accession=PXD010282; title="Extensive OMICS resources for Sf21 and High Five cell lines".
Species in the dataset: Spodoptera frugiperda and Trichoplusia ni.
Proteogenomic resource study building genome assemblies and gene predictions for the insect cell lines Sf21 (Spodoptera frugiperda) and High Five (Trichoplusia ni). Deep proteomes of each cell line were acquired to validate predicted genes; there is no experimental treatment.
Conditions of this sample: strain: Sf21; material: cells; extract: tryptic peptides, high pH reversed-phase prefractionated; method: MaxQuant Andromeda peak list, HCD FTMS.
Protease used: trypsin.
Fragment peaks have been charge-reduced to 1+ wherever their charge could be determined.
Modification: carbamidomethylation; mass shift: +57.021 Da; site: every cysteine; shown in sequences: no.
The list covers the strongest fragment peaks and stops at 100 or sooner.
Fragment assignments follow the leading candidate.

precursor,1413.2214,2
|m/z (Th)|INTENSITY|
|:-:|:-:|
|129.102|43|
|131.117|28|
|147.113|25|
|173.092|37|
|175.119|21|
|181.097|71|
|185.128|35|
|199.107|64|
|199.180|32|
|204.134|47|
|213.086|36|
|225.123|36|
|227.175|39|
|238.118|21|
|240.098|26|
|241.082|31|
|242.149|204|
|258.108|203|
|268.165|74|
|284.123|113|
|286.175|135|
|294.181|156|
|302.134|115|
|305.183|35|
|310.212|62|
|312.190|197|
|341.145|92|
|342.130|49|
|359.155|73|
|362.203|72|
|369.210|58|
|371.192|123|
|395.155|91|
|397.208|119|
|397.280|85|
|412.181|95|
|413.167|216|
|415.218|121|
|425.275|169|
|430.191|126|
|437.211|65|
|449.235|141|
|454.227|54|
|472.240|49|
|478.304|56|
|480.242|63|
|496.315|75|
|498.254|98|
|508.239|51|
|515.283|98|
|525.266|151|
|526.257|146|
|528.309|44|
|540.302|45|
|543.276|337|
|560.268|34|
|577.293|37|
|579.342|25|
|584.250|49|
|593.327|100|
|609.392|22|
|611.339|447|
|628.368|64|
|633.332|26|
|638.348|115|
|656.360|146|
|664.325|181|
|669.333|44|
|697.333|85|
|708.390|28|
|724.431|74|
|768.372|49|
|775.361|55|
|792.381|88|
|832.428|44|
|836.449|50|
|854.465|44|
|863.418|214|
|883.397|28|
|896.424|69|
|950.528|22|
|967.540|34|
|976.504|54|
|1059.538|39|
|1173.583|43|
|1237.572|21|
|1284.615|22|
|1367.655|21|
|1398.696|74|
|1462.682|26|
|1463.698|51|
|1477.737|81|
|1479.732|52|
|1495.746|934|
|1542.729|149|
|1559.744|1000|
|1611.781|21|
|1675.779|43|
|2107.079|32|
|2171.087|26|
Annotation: 1559.744 y15, 1495.746 y15-64, 611.339 internal-PTLLAD, 543.276 b5, 863.418 y9, 242.149 b2, 312.190 internal-LPT, 664.325 y7, 425.275 internal-LPTL, 294.181 internal-LPT-18, 525.266 b5-18, 1542.729 y15-17, 656.360 b6, 449.235 y5, 286.175 internal-TAL, 430.191 internal-QETA, 371.192 b3, 415.218 internal-ETAL, 397.208 internal-LADP, 302.134 internal-ETA, 638.348 b6-18, 284.123 internal-ADP, 515.283 a5, 341.145 internal-QET-18, 792.381 y8, 697.333 internal-PPQNM[Oxidation]I, 496.315 internal-PTLLA, 1398.696 y14-64, 268.165 internal-TAL-18, 359.155 internal-QET, 362.203 y4, 437.211 internal-PPQN, 628.368 a6, 775.361 y8-17, 976.504 y10, 454.227 b4-18, 836.449 b8-18, 584.250 internal-PPQNM[Oxidation], 472.240 b4, 204.134 y2, 854.465 b8, 1173.583 y12-64, 129.102 y1-18, 1059.538 y11-64, 577.293 y6, 225.123 b2-17, 305.183 y3, 560.268 y6-17, 967.540 b9, 1462.682 y14, 147.113 y1, 1237.572 y12
Potential peptides:
#1 IQETALPTLLADPPQNM[Oxidation]IAQSQSGTGK, probability 99%
Modifications: oxidation on M17; Elemental formula: C120H201N33O43S; Monoisotopic mass: 2824.4277 Da; Matched intensity: 72%; Bonds covered: 20 of 26; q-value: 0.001; Observed mass: 2824.428 Da; Order not fixed by the main ion series: I1-Q2, P7-T8, L10-D12, P14-Q15, N16-M17